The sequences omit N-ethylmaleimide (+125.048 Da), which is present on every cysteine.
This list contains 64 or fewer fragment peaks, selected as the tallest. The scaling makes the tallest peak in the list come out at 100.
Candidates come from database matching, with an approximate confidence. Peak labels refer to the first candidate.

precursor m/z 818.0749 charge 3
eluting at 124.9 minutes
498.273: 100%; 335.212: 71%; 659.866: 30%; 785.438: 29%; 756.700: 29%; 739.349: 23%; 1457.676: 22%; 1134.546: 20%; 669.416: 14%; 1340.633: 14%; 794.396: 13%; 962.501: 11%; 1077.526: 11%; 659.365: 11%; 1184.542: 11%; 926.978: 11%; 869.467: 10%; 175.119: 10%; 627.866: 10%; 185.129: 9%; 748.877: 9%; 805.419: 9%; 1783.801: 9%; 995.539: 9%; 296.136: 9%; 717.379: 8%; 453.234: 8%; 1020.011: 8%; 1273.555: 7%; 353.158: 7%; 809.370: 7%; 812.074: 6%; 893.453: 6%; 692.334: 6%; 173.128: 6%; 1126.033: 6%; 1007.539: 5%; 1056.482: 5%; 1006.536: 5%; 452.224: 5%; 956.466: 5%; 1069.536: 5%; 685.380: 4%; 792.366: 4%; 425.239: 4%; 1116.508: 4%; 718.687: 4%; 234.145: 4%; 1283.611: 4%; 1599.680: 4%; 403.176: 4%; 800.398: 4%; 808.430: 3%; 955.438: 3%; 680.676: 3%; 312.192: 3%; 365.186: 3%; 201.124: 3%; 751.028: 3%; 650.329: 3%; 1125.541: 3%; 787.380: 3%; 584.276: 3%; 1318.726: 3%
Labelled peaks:
int. LS-28 173.13
y1 175.12
b2 185.13
int. LS 201.12
y5^2 335.21
y8^2 498.27
y5 669.42
y12^2 692.33
y19^3 718.69
y13^2 748.88
y20^3 756.70
y21^3 794.40
y14^2 805.42
p-18^3 812.07
y15^2 869.47
y16^2 926.98
b9 956.47
y17^2 962.50
y8 995.54
y18^2 1020.01
y19^2 1077.53
y20-18^2 1125.54
y20-17^2 1126.03
y20^2 1134.55
b14 1457.68
b17 1783.80
Best hit: ALNDDADKLLSEGDPNDPQLRR, secure, 99%
Mods: none; Chemical formula: C101H166N32O39; Share of listed intensity explained: 60%; Backbone bonds with an ion: 13 of 21; Protein's organism: Drosophila melanogaster; Measured neutral mass: 2451.203 Da

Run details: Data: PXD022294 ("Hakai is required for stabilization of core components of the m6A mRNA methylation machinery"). Sample source (organism): Drosophila melanogaster. Cleaved with trypsin. Fragmentation was carried out by HCD, with Q Exactive Plus as the instrument.